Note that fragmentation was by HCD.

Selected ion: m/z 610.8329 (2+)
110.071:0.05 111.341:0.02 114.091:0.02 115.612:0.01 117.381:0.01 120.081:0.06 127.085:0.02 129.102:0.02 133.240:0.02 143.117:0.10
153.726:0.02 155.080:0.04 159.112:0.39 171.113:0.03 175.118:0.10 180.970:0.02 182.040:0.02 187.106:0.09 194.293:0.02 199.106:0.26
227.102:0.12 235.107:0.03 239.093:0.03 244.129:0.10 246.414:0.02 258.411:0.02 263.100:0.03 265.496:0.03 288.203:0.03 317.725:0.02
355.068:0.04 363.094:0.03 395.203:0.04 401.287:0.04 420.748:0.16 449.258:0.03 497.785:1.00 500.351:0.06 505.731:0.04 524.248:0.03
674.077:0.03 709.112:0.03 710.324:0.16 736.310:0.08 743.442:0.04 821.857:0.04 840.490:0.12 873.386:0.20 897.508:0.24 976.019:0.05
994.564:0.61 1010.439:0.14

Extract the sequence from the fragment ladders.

Taking the precursor at m/z 610.8329 with its charge of 2+, we get a neutral mass of 1219.651 Da.

y ions read from the C-terminal end; the starting point is water plus a proton (19.018):
y1 175.118: +156.100 = R
y2 288.203: +113.085 = L/I
y3 401.287: +113.084 = L/I
y4 500.351: +99.064 = V
y6 743.442: +243.091 = a gap (could be D + Q, or E + N, or G + W, in either order)
y7 840.490: +97.048 = P
y8 897.508: +57.018 = G
y9 994.564: +97.056 = P
Between the last y ion and the whole peptide (MH+): 226.09 = a gap (could be E + P, in either order)

Reading, N- to C-terminus: [gap 226.09]PGP[gap 243.091]VLLR (unresolved stretches are given as masses). Mass does not tell L from I, so L stands for either.

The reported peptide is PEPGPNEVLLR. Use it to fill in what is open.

The gap of 226.09 is PE, calculated 226.095.
The gap of 243.091 is NE, calculated 243.086.
Whole peptide: calculated 1219.656 Da, measured 1219.651.

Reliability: 99%
Peaks accounted for:
PG-CO internal: 127.085
PG internal: 155.080
y1: 175.118
a2: 199.106
b2: 227.102
y2: 288.203
y3: 401.287
y7^2: 420.748
y8^2: 449.258
y9^2: 497.785
y4: 500.351
y6: 743.442
y7: 840.490
y8: 897.508
y9: 994.564